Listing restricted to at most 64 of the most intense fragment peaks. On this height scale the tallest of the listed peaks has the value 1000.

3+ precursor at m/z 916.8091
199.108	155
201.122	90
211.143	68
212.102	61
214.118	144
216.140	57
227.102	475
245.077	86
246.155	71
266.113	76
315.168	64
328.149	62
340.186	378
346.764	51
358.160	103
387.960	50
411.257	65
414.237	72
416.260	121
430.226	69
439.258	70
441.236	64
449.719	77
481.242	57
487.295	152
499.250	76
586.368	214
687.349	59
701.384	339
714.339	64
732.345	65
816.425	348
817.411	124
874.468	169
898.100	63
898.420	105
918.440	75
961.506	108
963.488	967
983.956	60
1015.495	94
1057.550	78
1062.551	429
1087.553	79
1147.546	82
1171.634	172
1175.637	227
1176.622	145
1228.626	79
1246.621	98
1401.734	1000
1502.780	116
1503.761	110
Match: LSQTSSQTTVNVTPELVFDDVAAVAR [high]
Modified residues: none
Elemental formula: C118H194N32O43
Precursor error: +2.8 ppm
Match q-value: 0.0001
From protein: Nephrocystin 3-like N-terminal domain-containing protein (ASPBRDRAFT_211648, A0A1L9U3L0)
Location: 469-494
Measured neutral mass: 2747.405 Da
Order not fixed by the main ion series: L1-S2, Q3-T4, S5-Q7, T8-N11, P14-E15, A23-V24, A25-R26
What each peak is:
ion	m/z
y_13	1401.734
y_9	963.488
internal PE	227.102
y_10	1062.551
internal PEL	340.186
y_8	816.425
y_7	701.384
y_11	1175.637
y_6	586.368
internal TP	199.108
y_5	487.295
internal VN	214.118
y_4	416.260
y_14	1502.780
b_12	1246.621
b_10-H2O	1015.495
b_2	201.122
b_11	1147.546
b_12-H2O	1228.626
b_5-H2O	499.250
y_2	246.155
b_4	430.226
b_7	732.345
b_7-H2O	714.339
internal TVN	315.168
internal TPEL	441.236
internal TPE	328.149

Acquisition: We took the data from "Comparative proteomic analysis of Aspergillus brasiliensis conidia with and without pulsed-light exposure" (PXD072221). This one is from Aspergillus brasiliensis CBS 101740. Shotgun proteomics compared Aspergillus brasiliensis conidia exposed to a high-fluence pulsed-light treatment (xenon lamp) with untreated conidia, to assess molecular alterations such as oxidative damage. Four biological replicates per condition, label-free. The peptides result from digestion with trypsin. Data were collected on Q Exactive HF.